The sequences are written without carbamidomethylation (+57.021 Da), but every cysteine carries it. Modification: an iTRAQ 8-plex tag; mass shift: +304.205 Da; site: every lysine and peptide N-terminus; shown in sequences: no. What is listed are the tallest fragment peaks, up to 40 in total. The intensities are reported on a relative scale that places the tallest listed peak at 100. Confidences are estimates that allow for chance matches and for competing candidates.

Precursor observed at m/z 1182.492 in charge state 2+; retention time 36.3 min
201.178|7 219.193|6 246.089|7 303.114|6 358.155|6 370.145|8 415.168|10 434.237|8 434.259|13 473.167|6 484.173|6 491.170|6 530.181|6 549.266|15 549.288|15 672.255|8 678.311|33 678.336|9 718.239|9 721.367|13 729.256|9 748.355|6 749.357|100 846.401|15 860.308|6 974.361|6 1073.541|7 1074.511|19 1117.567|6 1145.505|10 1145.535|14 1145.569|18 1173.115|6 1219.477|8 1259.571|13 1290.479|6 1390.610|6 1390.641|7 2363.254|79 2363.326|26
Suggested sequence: EDEAPPMAGGMGGMGGMGGMGY
How sure: 0.99
Modifications: only the fixed ones; Elemental formula: C89[13C]7H150N25[15N]O33S5; Calculated monoisotopic mass: 2362.9667 Da; Explained intensity: 47%; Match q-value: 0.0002; Protein: Chaperonin CPN60-2 (Ahy_A09g042888, A0A445BH25); Observed mass: 2362.969 Da; Residues the ladder does not order: P6-M7, G16-G19, M20-Y22
Fragment annotation: 370.145: y3 +MGY; 672.255: y7; 729.256: y8 +G; 860.308: y9 +M; 974.361: y11 +GG; 1290.479: y15; 434.259: b1 +E; 549.288: b2 +D; 678.336: b3 +E; 749.357: b4 +A; 846.401: b5 +P; 1074.511: b7 +PM; 1145.535: b8 +A; 1259.571: b10 +GG; 1390.641: b11 +M; 721.367: a4; 303.114: internal-GGMG

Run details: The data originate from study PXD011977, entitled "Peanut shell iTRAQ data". The sample was prepared from Arachis hypogaea. Experimental condition: run type: fraction series; material: shell; extract: high-pH reversed-phase peptide fraction; itraq channels: mixed treatment conditions. Enzyme used for proteolysis: trypsin. Instrument: TripleTOF 5600.